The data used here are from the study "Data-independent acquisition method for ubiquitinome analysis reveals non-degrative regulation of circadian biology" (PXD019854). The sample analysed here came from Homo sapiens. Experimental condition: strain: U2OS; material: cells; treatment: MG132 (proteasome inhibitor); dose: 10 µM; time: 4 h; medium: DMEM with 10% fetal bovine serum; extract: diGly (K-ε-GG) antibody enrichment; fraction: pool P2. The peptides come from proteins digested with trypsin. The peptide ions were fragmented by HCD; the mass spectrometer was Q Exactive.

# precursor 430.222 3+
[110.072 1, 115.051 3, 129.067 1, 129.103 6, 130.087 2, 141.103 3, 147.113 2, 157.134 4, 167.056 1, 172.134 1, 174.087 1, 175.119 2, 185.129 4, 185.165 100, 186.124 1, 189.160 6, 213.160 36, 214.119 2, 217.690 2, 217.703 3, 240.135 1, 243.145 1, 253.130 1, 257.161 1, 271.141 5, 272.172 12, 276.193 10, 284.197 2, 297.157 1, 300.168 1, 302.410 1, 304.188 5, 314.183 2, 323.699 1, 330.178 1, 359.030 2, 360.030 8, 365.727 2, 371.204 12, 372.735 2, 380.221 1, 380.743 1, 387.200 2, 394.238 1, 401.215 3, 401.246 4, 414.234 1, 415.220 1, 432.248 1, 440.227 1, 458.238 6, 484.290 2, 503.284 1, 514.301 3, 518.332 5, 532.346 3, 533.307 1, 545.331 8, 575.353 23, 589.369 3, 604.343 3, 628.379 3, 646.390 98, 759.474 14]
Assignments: a2 (174.087), y1 (175.119), y2 (272.172), y3 (401.215), y4 (514.301)
Proposed peptide: NSTTEK[GG]IEPR (65%) or QKSGDTTLGPER (5%)
Another sequence also explains some of the peaks.